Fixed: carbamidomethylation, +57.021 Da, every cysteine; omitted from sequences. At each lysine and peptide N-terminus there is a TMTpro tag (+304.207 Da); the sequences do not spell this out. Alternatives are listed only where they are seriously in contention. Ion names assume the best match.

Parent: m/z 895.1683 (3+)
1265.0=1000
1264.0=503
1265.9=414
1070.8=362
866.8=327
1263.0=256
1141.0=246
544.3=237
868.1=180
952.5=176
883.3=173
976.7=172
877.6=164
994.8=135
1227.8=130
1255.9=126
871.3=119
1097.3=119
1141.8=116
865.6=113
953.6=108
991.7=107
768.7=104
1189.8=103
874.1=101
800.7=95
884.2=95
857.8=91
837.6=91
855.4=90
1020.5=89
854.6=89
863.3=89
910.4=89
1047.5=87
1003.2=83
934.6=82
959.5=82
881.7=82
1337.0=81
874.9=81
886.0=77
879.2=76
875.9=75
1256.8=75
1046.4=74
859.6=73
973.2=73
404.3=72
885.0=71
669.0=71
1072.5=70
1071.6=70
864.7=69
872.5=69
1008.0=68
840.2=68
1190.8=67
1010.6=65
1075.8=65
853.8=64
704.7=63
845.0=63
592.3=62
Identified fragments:
ion	m/z
b1	404.3
y5	544.3
y10^2	704.7
y12^2	768.7
a5	837.6
b14^2	854.6
b5	865.6
y14^2	866.8
y15^2	910.4
b6-H2O	934.6
b6	952.5
b6 isotope	953.6
y6	976.7
y16^2	1003.2
b15^2	1070.8
y7	1075.8
y18^2	1097.3
y19^2	1141.0
y8	1189.8
y8 isotope	1190.8
First choice: VSTSWSPVGAAFNVKPQGSR
Estimated probability: 99%
Mods: only the fixed ones
Formula: C108[13C]14H193N29[15N]4O34
Monoisotopic mass: 2682.4739 Da
Error: +3.4 ppm
Organism: Homo sapiens
Neutral mass: 2682.483 Da

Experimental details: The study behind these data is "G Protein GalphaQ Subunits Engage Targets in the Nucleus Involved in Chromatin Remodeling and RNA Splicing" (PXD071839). Sample: Homo sapiens. Experimental condition: strain: HEK293A; material: cells; extract: streptavidin pulldown of biotinylated proteins; multiplexed conditions: Galphaq(Q209L)-TurboID, Galphaq(wild type)-TurboID, TurboID-CaaX control. Protease used: trypsin. Fragmentation: CID; instrument: Orbitrap Fusion. Fragment tolerance: 0.5 m/z.